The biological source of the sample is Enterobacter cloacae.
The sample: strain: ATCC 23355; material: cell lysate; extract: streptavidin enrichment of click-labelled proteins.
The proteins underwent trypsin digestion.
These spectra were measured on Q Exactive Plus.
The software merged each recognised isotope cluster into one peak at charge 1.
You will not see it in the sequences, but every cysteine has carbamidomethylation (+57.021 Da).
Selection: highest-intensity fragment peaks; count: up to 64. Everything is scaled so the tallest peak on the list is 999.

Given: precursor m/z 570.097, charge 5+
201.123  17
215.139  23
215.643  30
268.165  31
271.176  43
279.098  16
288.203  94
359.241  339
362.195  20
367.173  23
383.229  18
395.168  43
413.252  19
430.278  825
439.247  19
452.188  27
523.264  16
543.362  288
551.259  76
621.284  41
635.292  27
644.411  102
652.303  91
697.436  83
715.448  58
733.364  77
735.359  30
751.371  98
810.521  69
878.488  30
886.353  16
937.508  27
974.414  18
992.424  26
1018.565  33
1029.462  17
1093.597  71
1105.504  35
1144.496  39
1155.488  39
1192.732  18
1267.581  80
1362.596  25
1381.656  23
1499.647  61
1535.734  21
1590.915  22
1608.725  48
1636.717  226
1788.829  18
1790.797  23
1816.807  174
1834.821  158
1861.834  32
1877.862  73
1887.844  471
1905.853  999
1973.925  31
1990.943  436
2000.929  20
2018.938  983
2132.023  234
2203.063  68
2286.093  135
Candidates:
1) GEAHGVTVYDDFAHHPTAILATLAALR (99%)
Calculated mass: 2845.4511 Da | Neutral mass: 2845.449 Da | Order not fixed by the main ion series: G1-H4, Y9-D10, F12-A13, P16-T17, L26-R27
What each peak is: 288.20 y2; 359.24 y3; 430.28 y4; 215.64 y4(2+); 543.36 y5; 644.41 y6; 715.45 y7; 395.17 b4; 452.19 b5; 551.26 b6; 652.30 b7; 751.37 b8; 1029.46 b10; 1144.50 b11; 1362.60 b13; 1499.65 b14; 1636.72 b15; 1834.82 b17; 1905.85 b18; 2018.94 b19; 2132.02 b20; 2203.06 b21; 271.18 y2-NH3; 413.25 y4-NH3; 697.44 y7-H2O; 810.52 y8-H2O; 1192.73 y12-H2O; 733.36 b8-H2O; 1816.81 b17-H2O; 1887.84 b18-H2O; 2000.93 b19-H2O; 2286.09 b22-H2O; 367.17 a4; 523.26 a6; 1608.73 a15; 1877.86 a18; 1990.94 a19; 201.12 internal-VT; 215.14 internal-TL; 279.10 internal-YD; 383.23 internal-PTAI